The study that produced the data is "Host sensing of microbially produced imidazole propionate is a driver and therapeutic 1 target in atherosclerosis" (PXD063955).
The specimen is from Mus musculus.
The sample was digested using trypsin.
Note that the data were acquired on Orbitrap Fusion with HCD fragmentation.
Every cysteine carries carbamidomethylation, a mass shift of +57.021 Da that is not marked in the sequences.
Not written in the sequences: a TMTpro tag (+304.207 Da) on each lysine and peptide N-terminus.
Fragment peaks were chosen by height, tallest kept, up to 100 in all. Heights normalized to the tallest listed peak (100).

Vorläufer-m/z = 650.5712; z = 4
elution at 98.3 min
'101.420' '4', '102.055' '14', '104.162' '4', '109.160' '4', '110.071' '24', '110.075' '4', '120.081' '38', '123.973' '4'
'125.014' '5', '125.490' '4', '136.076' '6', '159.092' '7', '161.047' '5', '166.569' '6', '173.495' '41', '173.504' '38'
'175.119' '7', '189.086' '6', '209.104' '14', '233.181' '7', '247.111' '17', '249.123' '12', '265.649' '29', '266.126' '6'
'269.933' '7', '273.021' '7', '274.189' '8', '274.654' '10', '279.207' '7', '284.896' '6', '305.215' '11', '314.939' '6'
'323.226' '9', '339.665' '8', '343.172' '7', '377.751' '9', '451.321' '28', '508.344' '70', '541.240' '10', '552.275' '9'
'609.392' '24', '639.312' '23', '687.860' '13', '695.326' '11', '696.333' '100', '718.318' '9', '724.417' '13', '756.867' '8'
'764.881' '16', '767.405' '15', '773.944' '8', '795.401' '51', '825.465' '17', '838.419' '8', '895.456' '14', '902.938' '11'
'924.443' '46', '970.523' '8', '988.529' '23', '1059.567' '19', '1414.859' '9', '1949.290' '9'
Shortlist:
1) SCSGVEFSTSGHAYTDTGK | very high
Modifications: only the fixed ones; Chemical formula: C98[13C]14H173N25[15N]4O39S; Calculated monoisotopic mass: 2598.2517 Da; Precursor mass error: +1.5 ppm; Matched intensity: 62%; Cleavages seen: 13 of 18; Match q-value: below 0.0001; Organism: Mus musculus; Precursor neutral mass: 2598.256 Da; Residues the ladder does not order: S1-C2, S8-H12
Fragment assignments:
b4 696.333
y2 508.344
b5 795.401
b6 924.443
F immonium 120.081
y1 451.321
H immonium 110.071
y3 609.392
y6 988.529
b3 639.312
y7 1059.567
y5 825.465
y12++ 764.881
a5 767.405
E immonium 102.055
internal HA 209.104
y4 724.417
tag ion 305.215
y14++ 902.938
b2 552.275
y6-H2O 970.523
y13++ 838.419
internal ST 189.086
internal GHA 266.126
Y immonium 136.076